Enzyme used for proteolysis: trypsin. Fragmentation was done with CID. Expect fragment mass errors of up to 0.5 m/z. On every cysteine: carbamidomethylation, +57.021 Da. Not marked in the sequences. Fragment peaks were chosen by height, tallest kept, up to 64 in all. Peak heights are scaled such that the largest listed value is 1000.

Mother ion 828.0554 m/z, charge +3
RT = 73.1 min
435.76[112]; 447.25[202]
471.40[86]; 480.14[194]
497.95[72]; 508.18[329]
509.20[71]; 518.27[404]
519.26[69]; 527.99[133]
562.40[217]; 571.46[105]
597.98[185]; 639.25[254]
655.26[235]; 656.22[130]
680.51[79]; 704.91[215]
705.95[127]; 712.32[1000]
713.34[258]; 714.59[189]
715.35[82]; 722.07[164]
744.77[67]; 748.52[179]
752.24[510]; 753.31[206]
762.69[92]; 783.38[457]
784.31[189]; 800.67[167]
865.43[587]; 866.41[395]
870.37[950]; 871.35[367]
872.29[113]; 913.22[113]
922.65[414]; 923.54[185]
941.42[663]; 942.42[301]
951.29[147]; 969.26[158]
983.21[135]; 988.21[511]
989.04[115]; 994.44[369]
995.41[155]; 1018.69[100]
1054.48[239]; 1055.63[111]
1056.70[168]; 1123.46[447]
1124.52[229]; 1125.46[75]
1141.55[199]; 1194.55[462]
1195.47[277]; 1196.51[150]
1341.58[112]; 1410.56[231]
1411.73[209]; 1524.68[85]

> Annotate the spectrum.
435.76: y9^2+, 447.25: y4, 471.40: y10^2+, 480.14: a4, 497.95: b8^2+, 508.18: b4, 509.20: b4 M+1, 518.27: y5, 519.26: y5 M+1, 527.99: y11^2+, 562.40: b9^2+ or y12-H2O^2+, 571.46: y12^2+, 597.98: b10^2+, 639.25: b5, 655.26: y6, 656.22: y6 M+1, 680.51: y14^2+, 704.91: y20^3+, 712.32: y7, 713.34: y7 M+1, 744.77: y15^2+, 748.52: y21^3+, 752.24: b6, 753.31: b6 M+1, 783.38: y8, 784.31: y8 M+1, 865.43: b7, 866.41: b7 M+1, 870.37: y9, 871.35: y9 M+1, 922.65: y18^2+, 941.42: y10, 942.42: y10 M+1, 983.21: b18^2+, 988.21: y19^2+, 994.44: b8, 995.41: b8 M+1, 1018.69: b19^2+, 1054.48: y11, 1055.63: y11 M+1, 1056.70: y20^2+, 1123.46: b9, 1124.52: b9 M+1, 1141.55: y12, 1194.55: b10, 1195.47: b10 M+1, 1341.58: b11, 1410.56: b12-H2O, 1411.73: b12-H2O M+1, 1524.68: b13-NH3

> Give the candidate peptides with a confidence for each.
[Gln->pyro-Glu]-QQMHMLLEEAFSLASAGHAGQSR (0.99)

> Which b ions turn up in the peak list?
b4, b5, b6, b7, b8, b9, b10, b11, b18 and b19.